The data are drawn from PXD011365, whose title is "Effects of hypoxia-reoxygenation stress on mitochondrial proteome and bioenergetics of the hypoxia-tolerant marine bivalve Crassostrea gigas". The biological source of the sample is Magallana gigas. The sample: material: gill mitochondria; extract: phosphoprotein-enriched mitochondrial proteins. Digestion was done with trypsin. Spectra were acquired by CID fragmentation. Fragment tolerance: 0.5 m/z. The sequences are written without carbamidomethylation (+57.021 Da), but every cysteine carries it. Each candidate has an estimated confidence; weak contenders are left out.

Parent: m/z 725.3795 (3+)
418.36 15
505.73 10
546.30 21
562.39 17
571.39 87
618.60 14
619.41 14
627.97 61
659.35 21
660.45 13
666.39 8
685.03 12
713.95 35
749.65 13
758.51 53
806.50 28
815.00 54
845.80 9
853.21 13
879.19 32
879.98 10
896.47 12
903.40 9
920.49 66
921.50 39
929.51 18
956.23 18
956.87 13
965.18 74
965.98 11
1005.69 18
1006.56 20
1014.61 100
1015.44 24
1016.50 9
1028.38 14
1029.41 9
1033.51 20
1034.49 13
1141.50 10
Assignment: HPSATGDFSQLINFIQTAVK
Conf.: 99%
Alternatives: none found
Elemental formula: C98H152N26O30; Share of listed intensity explained: 77%; Cleavages seen: 11 of 19; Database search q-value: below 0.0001; Order not fixed by the main ion series: H1-D7, F8-Q10
Peak identities: 418.36 is y4 | 546.30 is y5 | 659.35 is y6 | 806.50 is y7 | 920.49 is y8 | 1033.51 is y9 | 666.39 is b7 | 1028.38 is b10 | 1141.50 is b11 | 571.39 is b11 2+ | 627.97 is b12 2+ | 685.03 is b13 2+ | 758.51 is b14 2+ | 815.00 is b15 2+ | 879.19 is b16 2+ | 929.51 is b17 2+ | 965.18 is b18 2+ | 1014.61 is b19 2+ | 505.73 is b10-H2O 2+ | 562.39 is b11-H2O 2+ | 1005.69 is b19-H2O 2+ | 921.50 is y8 isotope | 1029.41 is b10 isotope | 1034.49 is y9 isotope